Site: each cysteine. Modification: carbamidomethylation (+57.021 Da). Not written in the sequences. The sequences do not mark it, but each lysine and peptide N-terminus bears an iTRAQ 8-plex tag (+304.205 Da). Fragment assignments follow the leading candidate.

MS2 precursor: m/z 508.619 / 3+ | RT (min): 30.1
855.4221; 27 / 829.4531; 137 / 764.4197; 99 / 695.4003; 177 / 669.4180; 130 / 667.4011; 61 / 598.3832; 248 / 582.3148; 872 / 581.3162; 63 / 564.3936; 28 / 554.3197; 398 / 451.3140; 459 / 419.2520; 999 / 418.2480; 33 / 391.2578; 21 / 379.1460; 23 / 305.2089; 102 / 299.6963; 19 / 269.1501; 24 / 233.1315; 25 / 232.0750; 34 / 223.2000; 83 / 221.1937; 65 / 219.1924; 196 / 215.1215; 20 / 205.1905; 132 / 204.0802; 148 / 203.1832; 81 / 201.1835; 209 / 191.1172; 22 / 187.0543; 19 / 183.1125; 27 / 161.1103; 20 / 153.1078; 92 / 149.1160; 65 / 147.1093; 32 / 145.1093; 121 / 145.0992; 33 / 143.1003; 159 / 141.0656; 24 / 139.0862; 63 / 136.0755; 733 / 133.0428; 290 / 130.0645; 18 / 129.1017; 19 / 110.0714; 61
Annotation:
ion	m/z
y1 +K	451.3140
y2 +F	598.3832
y2^2	299.6963
y3 +A	669.4180
y4 +C	829.4531
b1 +N	419.2520
b2 +Y	582.3148
b3 +I	695.4003
b4 +C	855.4221
a1	391.2578
a2	554.3197
a3	667.4011
CA-28 internal	204.0802
CA internal	232.0750
immonium C(cam)	133.0428
immonium Y	136.0755
whole tag	305.2089
Top candidate: NYICAFK
Confidence in the match: 99%
PTMs: only the fixed ones
Calculated mass: 1522.8427 Da
Backbone bonds with an ion: 6 of 6
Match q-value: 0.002

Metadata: Enzyme used for proteolysis: trypsin. Instrument for these spectra: Q Exactive.